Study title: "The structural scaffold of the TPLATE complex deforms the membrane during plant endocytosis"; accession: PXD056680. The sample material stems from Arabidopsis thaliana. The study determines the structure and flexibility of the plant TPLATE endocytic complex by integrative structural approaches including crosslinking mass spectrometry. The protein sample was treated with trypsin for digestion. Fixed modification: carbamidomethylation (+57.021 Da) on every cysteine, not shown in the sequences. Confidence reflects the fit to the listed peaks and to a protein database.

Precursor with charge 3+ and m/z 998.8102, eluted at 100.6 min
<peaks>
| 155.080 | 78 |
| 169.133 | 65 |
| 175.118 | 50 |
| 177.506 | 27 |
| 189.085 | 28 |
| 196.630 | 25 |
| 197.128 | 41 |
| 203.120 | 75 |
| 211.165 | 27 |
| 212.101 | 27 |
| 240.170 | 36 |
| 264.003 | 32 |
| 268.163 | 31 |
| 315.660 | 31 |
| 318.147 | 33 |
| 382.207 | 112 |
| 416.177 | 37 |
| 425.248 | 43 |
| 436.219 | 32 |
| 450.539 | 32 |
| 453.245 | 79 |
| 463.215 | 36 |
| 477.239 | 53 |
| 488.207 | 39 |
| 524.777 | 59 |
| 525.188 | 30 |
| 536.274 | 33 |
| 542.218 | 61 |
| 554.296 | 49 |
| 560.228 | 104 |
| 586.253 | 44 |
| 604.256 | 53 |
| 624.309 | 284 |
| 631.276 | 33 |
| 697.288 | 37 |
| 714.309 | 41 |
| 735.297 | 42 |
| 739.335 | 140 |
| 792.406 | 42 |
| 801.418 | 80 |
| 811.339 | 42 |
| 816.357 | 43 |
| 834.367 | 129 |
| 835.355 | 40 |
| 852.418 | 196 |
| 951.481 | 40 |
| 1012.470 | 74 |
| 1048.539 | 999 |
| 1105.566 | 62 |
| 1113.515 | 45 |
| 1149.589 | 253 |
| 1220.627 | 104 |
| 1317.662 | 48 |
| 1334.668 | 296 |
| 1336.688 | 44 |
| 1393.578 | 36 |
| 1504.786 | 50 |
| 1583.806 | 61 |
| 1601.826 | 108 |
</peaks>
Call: MVSTSEQAPSSSSNPGINATPVLDFSGGTR (highly likely, 90%)
Molecular formula: C124H200N36O48S
Calculated monoisotopic mass: 2993.4036 Da
Error: +1.7 ppm
Intensity explained: 78%
Observed mass: 2993.409 Da
Residues whose order the peaks leave open: M1-S3, T4-A8, P9-N14, G16-I17, S26-T29
Annotated peaks: 155.080 int PG | 169.133 int PV-CO | 175.118 y1 | 189.085 int ST | 197.128 int PV | 203.120 a2 | 212.101 int NP | 268.163 int PGI | 318.147 b3 | 382.207 int NPGI | 416.177 int SEQA | 453.245 int PGINA | 463.215 int LDFS | 477.239 y5 | 524.777 y10++ | 554.296 int PGINAT | 560.228 int PSSSSN | 624.309 y6 | 739.335 y7 | 792.406 y16-H2O++ | 801.418 y16++ | 816.357 b8-H2O | 834.367 b8 | 852.418 y8 | 951.481 y9 | 1048.539 y10 | 1149.589 y11 | 1220.627 y12 | 1334.668 y13 | 1393.578 b14 | 1504.786 y15 | 1583.806 y16-H2O | 1601.826 y16